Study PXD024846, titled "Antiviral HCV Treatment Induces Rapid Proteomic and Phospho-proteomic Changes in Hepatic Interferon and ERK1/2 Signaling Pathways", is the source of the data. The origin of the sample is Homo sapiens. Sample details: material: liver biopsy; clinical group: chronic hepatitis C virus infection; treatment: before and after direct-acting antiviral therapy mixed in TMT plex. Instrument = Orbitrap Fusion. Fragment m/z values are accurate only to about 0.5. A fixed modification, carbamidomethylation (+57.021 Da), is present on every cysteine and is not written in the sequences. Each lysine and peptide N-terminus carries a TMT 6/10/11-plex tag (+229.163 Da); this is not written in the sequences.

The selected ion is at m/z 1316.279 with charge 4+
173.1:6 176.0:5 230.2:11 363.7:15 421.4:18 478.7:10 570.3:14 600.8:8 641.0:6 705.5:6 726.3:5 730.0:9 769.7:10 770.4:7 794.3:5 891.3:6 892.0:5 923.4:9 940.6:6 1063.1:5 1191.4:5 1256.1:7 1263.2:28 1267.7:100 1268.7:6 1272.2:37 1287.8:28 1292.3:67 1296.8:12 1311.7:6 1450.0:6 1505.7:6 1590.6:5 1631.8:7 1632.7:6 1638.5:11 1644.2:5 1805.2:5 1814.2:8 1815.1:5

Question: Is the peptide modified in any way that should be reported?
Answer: Yep: phosphorylation on S1 and phosphorylation on S5.

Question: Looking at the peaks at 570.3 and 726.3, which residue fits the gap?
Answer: A residue mass of 156.1, that of arginine (R), matches the observed gap of 156.0.

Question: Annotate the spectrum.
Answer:
570.3	y(3)+ +PPK
726.3	y(4)+ +R
363.7	y(4)++
421.4	y(5)++ +D
478.7	y(6)++ +D
600.8	y(8)++ +ED
730.0	y(10)++ +EE
923.4	y(13)++ +EEE
1191.4	y(17)++
1256.1	y(18)++ +E
1450.0	y(21)++ +EEE
794.3	b(6)-H3PO4+
641.0	b(8)-H3PO4++
705.5	b(9)-H3PO4++
769.7	b(10)-H3PO4++
940.6	b(13)-H3PO4++
1263.2	b(18)-H3PO4++

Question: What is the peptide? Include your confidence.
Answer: {"S[Phospho]AAGS[Phospho]EKEEEPEDEEEEEEEEEYDEEEEEEDDDRPPK": 0.99}

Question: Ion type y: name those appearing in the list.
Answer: y3, y4, y5, y6, y8, y10, y13, y17, y18 and y21.

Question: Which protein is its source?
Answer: Transcription elongation factor SPT5 (SUPT5H, O00267), residues 32 to 68.